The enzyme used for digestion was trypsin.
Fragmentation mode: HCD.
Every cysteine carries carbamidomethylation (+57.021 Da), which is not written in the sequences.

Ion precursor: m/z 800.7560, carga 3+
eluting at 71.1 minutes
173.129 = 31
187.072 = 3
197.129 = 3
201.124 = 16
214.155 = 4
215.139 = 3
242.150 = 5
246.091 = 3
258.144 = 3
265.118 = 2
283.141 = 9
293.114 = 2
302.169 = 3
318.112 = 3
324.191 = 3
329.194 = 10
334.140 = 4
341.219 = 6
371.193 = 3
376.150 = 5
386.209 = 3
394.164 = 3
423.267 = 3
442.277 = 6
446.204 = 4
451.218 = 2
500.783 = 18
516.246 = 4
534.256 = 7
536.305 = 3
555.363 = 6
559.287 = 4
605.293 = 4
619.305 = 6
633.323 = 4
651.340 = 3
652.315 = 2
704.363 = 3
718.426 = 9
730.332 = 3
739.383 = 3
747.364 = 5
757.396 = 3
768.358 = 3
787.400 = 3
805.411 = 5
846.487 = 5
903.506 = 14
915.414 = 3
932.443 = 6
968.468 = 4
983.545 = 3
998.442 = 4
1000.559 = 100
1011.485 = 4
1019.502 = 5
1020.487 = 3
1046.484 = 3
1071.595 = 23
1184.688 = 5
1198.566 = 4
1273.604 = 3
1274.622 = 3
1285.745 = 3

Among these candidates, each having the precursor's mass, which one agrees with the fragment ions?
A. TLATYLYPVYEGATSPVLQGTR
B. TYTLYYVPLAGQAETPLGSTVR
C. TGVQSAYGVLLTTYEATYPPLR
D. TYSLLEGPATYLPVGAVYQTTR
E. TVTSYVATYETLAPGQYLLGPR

E = TVTSYVATYETLAPGQYLLGPR. Counting the matched b and y ions gives 2 for A, 1 for B, 2 for C, 1 for D and 14 for E.

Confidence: 99%
Annotated peaks: y9 at 1000.559, a2 at 173.129, y10 at 1071.595, y9++ at 500.783, b2 at 201.124, y8 at 903.506, y3 at 329.194, PGQ internal at 283.141, y6 at 718.426, b5-H2O at 534.256, y4 at 442.277, y5 at 555.363, b8-H2O at 805.411, y7 at 846.487, y11 at 1184.688, TYE-H2O internal at 376.150, b6-H2O at 633.323, PGQY internal at 446.204, b9-H2O at 968.468, b11-H2O at 1198.566, PGQYL internal at 559.287, b3 at 302.169, b7-H2O at 704.363, b6 at 651.340, TL-H2O internal at 197.129, y10++ at 536.305, TL internal at 215.139, TYE internal at 394.164, b4-H2O at 371.193, VTSY internal at 451.218, TY internal at 265.118, YE internal at 293.114